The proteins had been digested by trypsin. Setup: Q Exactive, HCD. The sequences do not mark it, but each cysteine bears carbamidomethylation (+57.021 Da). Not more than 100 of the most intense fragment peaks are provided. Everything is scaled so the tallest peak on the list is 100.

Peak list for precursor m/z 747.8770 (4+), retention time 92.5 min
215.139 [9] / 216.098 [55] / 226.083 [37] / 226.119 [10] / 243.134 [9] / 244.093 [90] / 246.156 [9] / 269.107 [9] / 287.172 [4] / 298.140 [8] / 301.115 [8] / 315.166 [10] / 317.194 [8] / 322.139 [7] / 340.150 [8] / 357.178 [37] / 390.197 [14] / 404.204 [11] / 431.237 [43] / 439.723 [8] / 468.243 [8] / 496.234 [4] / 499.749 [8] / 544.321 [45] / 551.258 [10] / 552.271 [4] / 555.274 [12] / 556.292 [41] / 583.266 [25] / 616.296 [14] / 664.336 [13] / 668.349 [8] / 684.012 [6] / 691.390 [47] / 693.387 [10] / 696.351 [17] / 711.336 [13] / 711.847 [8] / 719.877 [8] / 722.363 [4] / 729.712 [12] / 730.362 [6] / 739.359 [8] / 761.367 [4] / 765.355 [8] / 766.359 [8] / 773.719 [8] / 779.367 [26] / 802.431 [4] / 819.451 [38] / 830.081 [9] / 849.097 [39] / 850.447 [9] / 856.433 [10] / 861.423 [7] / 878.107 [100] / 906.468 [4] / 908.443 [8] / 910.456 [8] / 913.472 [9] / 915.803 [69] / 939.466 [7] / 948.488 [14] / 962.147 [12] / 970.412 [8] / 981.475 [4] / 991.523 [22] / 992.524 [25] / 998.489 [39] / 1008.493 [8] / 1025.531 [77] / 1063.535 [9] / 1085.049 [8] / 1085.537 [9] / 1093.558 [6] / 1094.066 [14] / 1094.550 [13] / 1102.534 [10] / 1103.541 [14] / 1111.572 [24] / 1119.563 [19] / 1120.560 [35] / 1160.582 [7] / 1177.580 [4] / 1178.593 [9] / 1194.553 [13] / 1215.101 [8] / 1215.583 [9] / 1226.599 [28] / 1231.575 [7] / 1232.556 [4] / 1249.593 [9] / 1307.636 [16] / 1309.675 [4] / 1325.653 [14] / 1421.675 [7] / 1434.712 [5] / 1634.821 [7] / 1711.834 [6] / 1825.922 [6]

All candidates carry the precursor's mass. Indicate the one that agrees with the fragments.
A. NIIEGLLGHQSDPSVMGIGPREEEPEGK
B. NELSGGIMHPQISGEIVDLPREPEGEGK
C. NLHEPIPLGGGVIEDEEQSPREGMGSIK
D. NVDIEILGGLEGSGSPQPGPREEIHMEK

Answer: B
b and y ion matches: 3 for A, 24 for B, 2 for C and 4 for D.

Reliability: almost certain, 99%
Assigned peaks:
215.139,internal EL-CO
216.098,a2
226.083,b2-H2O
226.119,internal PQ
243.134,internal EL
244.093,b2
269.107,internal MH
315.166,y3-H2O
340.150,b3-NH3
357.178,b3
390.197,y4
499.749,y9^2+
556.292,y10^2+
616.296,y6
684.012,y19^3+
711.336,b14^2+
719.877,y13^2+
729.712,y20^3+
830.081,y23^3+
849.097,y24^3+
856.433,y16^2+
878.107,y25^3+
915.803,y26^3+
939.466,b18^2+
981.475,y9-NH3
998.489,y9
1025.531,y19^2+
1085.049,y20-H2O^2+
1085.537,y20-NH3^2+
1093.558,y10-H2O
1094.066,y20^2+
1094.550,y10-NH3
1111.572,y10
1178.593,b22-NH3^2+
1226.599,y11
1307.636,y12-H2O
1325.653,y12
1421.675,b14
1711.834,y16